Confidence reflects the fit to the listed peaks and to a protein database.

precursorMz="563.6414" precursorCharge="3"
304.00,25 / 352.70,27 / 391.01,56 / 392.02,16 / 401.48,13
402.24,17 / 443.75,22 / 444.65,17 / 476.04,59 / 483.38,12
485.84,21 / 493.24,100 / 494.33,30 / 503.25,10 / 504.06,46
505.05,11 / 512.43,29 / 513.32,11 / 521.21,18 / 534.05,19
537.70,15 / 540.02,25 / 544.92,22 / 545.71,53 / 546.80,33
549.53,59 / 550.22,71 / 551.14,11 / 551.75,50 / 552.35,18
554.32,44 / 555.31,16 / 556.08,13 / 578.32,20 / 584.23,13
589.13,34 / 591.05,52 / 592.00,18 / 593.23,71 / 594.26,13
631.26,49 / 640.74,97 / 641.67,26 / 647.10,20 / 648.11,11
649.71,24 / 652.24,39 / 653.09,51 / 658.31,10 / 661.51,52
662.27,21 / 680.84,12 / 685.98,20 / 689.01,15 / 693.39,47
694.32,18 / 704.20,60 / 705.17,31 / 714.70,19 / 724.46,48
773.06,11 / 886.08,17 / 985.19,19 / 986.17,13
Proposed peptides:
  IQSSLEDLVISLSER | very strong, 99%
Chemical formula: C72H125N19O27
Matched intensity: 47%
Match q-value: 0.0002
Measured neutral mass: 1687.902 Da
Residues whose order the peaks leave open: I1-Q2, S4-E6, E14-R15
Explained peaks:
- 304.00: y2
- 352.70: y6++
- 391.01: y3
- 392.02: y3 iso1
- 402.24: y7++
- 443.75: b8++
- 493.24: b9++
- 504.06: y4
- 505.05: y4 iso1
- 550.22: b10++
- 591.05: y5
- 592.00: y5 iso1
- 593.23: b11++
- 640.74: b12-H2O++
- 649.71: b12++
- 658.31: b6
- 680.84: y12++
- 693.39: b13++
- 704.20: y6
- 705.17: y6 iso1
- 724.46: y13++
- 773.06: b7
- 985.19: b9
- 986.17: b9 iso1

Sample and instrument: Protein digestion was performed with trypsin. Which fragmentation method? CID. Expect fragment mass errors of up to 0.5 m/z.